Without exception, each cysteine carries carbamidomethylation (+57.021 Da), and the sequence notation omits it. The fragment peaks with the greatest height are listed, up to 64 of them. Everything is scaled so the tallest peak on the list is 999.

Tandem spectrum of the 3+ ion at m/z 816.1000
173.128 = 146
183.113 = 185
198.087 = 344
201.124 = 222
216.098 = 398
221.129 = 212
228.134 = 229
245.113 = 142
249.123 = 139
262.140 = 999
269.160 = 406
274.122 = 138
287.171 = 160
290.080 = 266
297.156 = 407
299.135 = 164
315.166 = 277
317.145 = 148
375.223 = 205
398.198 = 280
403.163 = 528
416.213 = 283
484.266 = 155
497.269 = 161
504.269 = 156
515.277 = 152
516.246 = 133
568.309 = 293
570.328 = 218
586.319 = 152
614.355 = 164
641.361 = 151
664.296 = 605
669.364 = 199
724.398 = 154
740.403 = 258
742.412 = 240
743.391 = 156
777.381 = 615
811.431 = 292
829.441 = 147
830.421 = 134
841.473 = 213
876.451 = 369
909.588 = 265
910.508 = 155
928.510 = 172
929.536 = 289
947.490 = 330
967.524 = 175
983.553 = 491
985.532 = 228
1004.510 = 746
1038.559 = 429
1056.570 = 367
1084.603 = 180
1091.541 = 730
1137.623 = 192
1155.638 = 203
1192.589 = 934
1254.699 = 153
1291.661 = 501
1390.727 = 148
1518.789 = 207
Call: GGTVTGLTAAVGAVVTSGAVLCEIKD (firm)
Monoisotopic mass: 2445.2785 Da | Explained intensity: 74% | Bonds covered: 19 of 25 | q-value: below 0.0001 | Protein: biotin carboxylase (accC, Q0RRE8) | Taxon: Frankia alni | Stretches of unproven order: G1-T3, G6-L7, T8-A10, K25-D26
Assigned peaks: 262.140 -> y2, 1192.589 -> y11, 1004.510 -> y9, 1091.541 -> y10, 777.381 -> y6, 664.296 -> y5, 403.163 -> LCE internal, 1291.661 -> y12, 1038.559 -> b13-H2O, 297.156 -> b4-H2O, 216.098 -> b3, 876.451 -> y7, 1056.570 -> b13, 198.087 -> b3-H2O, 947.490 -> y8, 568.309 -> b7-H2O, 811.431 -> b10-H2O, 416.213 -> b5, 315.166 -> b4, 290.080 -> CE internal, 228.134 -> AVG internal, 985.532 -> b12, 201.124 -> TV internal, 1518.789 -> y15, 375.223 -> y3, 1155.638 -> b14, 1137.623 -> b14-H2O, 183.113 -> TV-H2O internal, 967.524 -> b12-H2O, 928.510 -> b11, 287.171 -> a4, 504.269 -> y4, 910.508 -> b11-H2O, 1254.699 -> b15, 586.319 -> b7, 1390.727 -> y13, 317.145 -> TSGA internal, 829.441 -> b10, 173.128 -> TV-CO internal, 245.113 -> y2-NH3, 274.122 -> LC internal, 516.246 -> LCEI internal

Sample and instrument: The sample is from Frankia alni ACN14a. The sample: strain: ACN14a. Enzyme used for proteolysis: trypsin. Spectra from Q Exactive.